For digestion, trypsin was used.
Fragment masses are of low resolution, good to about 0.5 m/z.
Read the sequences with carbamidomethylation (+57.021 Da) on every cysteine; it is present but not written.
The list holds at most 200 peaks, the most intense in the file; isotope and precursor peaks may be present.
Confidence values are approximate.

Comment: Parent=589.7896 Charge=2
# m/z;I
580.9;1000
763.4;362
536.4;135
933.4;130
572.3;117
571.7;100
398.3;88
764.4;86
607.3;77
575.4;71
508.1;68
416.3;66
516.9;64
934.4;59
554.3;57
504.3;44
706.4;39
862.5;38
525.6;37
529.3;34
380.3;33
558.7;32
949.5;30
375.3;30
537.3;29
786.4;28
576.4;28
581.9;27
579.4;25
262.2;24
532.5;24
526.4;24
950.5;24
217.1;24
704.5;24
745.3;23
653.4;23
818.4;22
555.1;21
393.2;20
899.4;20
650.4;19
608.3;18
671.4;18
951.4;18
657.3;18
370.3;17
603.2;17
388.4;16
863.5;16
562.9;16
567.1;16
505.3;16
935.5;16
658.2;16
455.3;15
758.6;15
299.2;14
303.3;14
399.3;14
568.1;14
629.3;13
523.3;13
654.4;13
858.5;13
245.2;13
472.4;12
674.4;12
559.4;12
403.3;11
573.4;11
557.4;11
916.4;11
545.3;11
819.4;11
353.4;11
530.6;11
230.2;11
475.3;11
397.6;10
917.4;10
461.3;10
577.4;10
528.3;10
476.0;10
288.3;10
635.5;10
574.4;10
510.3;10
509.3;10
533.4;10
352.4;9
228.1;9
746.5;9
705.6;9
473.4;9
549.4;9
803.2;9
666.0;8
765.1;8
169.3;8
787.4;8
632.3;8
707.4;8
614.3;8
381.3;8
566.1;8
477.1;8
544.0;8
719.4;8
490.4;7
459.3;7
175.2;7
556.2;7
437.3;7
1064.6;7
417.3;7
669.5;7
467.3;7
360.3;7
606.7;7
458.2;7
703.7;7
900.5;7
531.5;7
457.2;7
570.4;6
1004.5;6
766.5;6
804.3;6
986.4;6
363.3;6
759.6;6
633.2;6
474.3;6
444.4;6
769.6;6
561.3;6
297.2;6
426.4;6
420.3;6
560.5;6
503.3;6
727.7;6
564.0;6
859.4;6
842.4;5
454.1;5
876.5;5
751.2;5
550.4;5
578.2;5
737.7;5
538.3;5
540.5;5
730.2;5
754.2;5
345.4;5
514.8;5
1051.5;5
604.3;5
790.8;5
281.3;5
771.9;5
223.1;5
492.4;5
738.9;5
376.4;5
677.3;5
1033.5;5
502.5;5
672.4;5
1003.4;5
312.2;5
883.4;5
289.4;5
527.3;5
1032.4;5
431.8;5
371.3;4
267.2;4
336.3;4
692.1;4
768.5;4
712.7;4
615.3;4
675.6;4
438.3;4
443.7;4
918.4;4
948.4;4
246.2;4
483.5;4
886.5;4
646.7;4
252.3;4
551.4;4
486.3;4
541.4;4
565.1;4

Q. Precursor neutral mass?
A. 1177.565 Da; that is (m/z − 1.00728) times 2.

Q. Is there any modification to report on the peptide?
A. No, none to report.

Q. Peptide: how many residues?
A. Number of residues: 12.

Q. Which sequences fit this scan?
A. AGTSVGVVDMDK
Probability correct: 99%

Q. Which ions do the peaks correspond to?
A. 580.9 -> precursor-H2O 2+ | 763.4 -> y7 | 572.3 -> b7 | 398.3 -> b5-H2O | 764.4 -> y7 isotope | 607.3 -> y5 | 508.1 -> y4 | 416.3 -> b5 | 706.4 -> y6 | 862.5 -> y8 | 949.5 -> y9 | 786.4 -> b9 | 262.2 -> y2 | 745.3 -> y7-H2O | 653.4 -> b8-H2O | 393.2 -> y3 | 608.3 -> y5 isotope | 863.5 -> y8 isotope | 399.3 -> b5-H2O isotope | 573.4 -> b7 isotope | 746.5 -> y7-H2O isotope | 787.4 -> b9 isotope | 707.4 -> y6 isotope | 417.3 -> b5 isotope

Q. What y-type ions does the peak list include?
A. y2, y3, y4, y5, y6, y7, y8 and y9.

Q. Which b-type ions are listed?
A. b5, b7 and b9.

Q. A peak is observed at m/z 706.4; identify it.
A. At m/z 706.4 the ion is y6, which denotes the last 6 residues (VVDMDK), charge 1+.